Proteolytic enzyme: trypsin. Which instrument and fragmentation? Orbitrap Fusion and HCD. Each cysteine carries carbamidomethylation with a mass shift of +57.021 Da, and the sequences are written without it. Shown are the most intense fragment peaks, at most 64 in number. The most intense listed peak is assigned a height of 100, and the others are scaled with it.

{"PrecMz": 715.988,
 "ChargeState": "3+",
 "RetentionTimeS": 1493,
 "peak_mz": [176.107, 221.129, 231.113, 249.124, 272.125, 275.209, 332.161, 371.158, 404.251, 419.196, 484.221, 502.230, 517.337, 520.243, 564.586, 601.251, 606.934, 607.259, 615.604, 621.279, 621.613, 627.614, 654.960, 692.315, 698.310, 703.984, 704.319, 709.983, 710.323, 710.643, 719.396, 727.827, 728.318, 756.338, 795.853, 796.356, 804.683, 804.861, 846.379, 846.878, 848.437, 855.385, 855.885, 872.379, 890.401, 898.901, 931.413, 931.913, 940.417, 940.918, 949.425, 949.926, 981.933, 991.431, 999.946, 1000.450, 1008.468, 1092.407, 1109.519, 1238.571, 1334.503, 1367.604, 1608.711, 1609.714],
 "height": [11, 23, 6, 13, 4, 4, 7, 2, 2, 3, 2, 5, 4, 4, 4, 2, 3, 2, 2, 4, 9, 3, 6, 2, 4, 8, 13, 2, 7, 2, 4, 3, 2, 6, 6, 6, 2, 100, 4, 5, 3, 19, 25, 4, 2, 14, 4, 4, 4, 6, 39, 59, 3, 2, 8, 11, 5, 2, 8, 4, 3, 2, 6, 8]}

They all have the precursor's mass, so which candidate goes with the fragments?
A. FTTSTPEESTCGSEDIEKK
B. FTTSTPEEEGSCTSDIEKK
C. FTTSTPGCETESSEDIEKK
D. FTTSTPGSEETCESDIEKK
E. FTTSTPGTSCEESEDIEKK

Best fit: D
Tally of matched b and y ions: 12 for A, 12 for B, 14 for C, 18 for D and 14 for E.

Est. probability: 99%
Ion assignments: 804.861 is y14++; 949.926 is y17++ 13C; 949.425 is y17++; 855.885 is y15++ 13C; 221.129 is a2; 855.385 is y15++; 898.901 is y16++; 249.124 is b2; 1000.450 is y18++ 13C; 999.946 is y18++; 1609.714 is y14 13C; 1109.519 is y9; 332.161 is b3-H2O; 710.323 is parent-NH3+++; 796.356 is y14-NH3++; 231.113 is b2-H2O; 1608.711 is y14; 795.853 is y14-H2O++; 756.338 is y13++; 940.918 is y17-NH3++; 1008.468 is y8; 846.878 is y15-NH3++; 275.209 is y2; 517.337 is y4; 1238.571 is y10; 520.243 is b5-H2O; 846.379 is y15-H2O++; 719.396 is y6; 940.417 is y17-H2O++; 848.437 is y7; 727.827 is y12++; 419.196 is b4-H2O; 404.251 is y3; 890.401 is b9-H2O; 371.158 is PGSE internal; 601.251 is PGSEET internal; 709.983 is parent-H2O+++; 1367.604 is y11